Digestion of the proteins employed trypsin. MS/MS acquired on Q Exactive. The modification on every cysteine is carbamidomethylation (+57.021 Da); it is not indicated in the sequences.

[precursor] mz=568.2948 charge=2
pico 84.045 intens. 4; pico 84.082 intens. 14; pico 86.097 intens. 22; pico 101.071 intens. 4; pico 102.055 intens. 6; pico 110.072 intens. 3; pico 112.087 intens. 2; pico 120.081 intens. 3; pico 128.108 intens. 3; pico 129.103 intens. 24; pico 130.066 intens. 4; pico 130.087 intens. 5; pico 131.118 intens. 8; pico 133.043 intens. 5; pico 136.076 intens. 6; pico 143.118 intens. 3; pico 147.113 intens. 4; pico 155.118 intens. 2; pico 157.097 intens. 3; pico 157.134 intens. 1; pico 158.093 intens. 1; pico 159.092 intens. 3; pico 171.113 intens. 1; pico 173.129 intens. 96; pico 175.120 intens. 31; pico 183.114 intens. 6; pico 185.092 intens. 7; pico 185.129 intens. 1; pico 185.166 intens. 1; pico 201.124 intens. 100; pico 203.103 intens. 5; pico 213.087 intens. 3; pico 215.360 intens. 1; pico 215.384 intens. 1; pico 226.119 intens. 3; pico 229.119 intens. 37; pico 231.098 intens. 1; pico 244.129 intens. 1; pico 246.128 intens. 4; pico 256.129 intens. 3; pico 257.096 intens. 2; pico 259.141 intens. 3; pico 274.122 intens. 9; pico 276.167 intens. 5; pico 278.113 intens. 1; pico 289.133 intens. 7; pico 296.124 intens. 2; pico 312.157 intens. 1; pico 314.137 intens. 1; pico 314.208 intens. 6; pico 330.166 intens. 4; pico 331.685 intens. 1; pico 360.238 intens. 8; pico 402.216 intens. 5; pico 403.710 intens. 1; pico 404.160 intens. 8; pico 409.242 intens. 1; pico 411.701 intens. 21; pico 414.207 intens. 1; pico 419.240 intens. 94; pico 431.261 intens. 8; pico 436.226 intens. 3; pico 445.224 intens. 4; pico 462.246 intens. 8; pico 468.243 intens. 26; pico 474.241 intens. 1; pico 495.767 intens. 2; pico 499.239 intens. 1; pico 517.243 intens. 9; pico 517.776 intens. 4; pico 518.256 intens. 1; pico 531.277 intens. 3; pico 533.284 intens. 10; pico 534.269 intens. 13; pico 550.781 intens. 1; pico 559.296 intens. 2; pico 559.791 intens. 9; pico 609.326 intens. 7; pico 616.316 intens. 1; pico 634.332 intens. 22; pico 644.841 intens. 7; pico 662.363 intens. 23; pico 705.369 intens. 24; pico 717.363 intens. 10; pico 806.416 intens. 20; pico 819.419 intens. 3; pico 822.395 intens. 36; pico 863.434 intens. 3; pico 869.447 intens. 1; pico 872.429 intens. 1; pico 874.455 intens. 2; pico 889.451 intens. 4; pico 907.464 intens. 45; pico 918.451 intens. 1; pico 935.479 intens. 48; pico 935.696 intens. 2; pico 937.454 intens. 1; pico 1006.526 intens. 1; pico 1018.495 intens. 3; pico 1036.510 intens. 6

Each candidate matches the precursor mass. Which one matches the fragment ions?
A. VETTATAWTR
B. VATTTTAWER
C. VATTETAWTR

A. Per candidate, the matched b and y ions number 12 for A, 3 for B and 7 for C.

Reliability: good, 90%
Annotation: 175.120 [y1] | 276.167 [y2] | 462.246 [y3] | 533.284 [y4] | 634.332 [y5] | 705.369 [y6] | 806.416 [y7] | 403.710 [y7²⁺] | 907.464 [y8] | 1036.510 [y9] | 229.119 [b2] | 330.166 [b3] | 158.093 [y1-NH3] | 259.141 [y2-NH3] | 445.224 [y3-NH3] | 616.316 [y5-H2O] | 889.451 [y8-H2O] | 1018.495 [y9-H2O] | 312.157 [b3-H2O] | 201.124 [a2] | 226.119 [int(ATA-H2O)] | 244.129 [int(ATA)] | 84.045 [imm(E-H2O)] | 102.055 [imm(E)] | 112.087 [imm(R-NH3)] | 159.092 [imm(W)]
Likely interfering peptide: TVLCKDPFR (2+), giving 314.208 [b3] | 419.240 [y3] | 474.241 [b4] | 534.269 [y4] | 662.363 [y5] | 717.363 [b6] | 822.395 [y6] | 935.479 [y7]